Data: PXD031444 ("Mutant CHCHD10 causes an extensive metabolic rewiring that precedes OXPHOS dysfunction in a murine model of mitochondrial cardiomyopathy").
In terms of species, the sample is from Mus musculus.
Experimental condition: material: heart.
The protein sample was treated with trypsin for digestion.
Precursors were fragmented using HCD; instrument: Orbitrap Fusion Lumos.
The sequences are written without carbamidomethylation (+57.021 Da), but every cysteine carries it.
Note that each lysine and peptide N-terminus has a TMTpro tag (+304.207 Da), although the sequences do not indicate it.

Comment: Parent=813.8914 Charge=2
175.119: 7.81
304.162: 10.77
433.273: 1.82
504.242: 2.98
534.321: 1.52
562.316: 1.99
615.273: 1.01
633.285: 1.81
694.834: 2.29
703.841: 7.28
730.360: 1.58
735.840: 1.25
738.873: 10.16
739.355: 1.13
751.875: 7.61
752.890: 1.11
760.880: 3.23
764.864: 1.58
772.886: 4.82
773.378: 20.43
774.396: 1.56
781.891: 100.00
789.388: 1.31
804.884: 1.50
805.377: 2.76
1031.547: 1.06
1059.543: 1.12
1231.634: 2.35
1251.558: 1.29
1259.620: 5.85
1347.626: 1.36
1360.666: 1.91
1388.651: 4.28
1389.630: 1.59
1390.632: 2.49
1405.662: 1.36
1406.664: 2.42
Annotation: y1 at 175.12, y2 at 304.16, y4 at 504.24, y5 at 633.29, y6 at 789.39, b1 at 433.27, b2 at 562.32, y5-H2O at 615.27, b4-CH4SO at 774.40, b6-CH4SO at 1059.54, b8-CH4SO at 1259.62, a2 at 534.32, prec-CH4SO²⁺ at 781.89, prec-H2O²⁺ at 804.88, prec-NH3²⁺ at 805.38
Possible peptides:
* QEM[Oxidation]EREAEER (very high, 99%)
Chemical formula: C58[13C]7H108N18[15N]2O26S; Mass error: +2.6 ppm; Share of listed intensity explained: 64%; Bonds covered: 7 of 9; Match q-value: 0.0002; Source protein: Troponin I, cardiac muscle (Tnni3, P48787); Position in protein: 60-69; Species: Mus musculus; Order not shown by the fragments: M3-E4, A7-E8